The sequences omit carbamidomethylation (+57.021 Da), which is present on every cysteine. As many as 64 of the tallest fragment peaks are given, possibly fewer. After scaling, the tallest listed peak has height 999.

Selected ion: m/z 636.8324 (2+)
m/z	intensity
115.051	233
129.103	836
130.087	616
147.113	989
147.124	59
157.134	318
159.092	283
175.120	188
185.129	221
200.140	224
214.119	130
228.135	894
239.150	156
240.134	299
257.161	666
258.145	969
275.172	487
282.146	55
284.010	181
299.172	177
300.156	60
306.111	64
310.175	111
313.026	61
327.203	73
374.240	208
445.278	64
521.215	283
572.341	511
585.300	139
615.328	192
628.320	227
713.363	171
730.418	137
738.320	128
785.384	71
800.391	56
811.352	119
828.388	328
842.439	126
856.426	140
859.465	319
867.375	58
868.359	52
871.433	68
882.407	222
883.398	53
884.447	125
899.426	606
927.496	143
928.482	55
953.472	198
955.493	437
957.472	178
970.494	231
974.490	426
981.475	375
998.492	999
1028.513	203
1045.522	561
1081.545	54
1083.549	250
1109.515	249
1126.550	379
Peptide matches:
#1 (carb)-ALADEREAVQK (almost certain)
Chemical formula: C52H89N17O20
Calculated monoisotopic mass: 1271.6470 Da
Bond coverage: 9 of 10
Neutral mass: 1271.650 Da
Order taken from the database: R6-E7
Matched peaks:
mz,ion
115.05,b1
129.10,y1-H2O
130.09,y1-NH3
147.11,y1
157.13,int(LA-CO)
185.13,int(LA)
200.14,a2
228.14,b2
257.16,y2-H2O
258.15,y2-NH3
275.17,y2
299.17,b3
300.16,int(LAD)
374.24,y3
445.28,y4
628.32,prec-NH3^2
730.42,y6
800.39,a7
811.35,b7-NH3
828.39,b7
842.44,y7-NH3
859.47,y7
871.43,a8
899.43,b8
957.47,y8-NH3
970.49,a9
974.49,y8
998.49,b9
1045.52,y9
1109.52,b10-NH3
1126.55,b10

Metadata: Organism of origin: Homo sapiens. Digested with trypsin. Spectra were acquired by HCD fragmentation.